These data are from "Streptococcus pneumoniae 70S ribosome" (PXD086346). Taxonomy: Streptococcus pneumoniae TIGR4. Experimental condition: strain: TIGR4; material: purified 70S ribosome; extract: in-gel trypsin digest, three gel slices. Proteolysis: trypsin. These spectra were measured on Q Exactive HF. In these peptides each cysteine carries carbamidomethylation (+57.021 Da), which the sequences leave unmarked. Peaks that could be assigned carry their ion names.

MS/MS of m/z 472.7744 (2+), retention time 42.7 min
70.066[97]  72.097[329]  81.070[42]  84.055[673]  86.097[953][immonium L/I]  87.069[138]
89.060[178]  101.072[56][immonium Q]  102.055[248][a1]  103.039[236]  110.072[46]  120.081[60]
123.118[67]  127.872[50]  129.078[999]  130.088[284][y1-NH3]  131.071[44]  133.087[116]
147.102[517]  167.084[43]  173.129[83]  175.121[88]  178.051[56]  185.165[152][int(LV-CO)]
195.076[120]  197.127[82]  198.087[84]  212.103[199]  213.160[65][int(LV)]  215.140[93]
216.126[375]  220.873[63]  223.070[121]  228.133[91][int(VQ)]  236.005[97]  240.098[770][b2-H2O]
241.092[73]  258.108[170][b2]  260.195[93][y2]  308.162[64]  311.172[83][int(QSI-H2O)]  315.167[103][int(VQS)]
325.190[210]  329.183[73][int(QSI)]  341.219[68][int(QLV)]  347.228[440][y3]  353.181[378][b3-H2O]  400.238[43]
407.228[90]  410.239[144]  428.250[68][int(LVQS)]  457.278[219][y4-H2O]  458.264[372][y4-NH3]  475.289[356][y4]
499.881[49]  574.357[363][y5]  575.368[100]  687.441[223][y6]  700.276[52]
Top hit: EQLVQSIK
Estimated confidence: secure, 99%
Modified residues: none; Elemental formula: C41H73N11O14; Precursor error: +0.4 ppm; Intensity explained: 49%; Backbone bonds with an ion: 5 of 7; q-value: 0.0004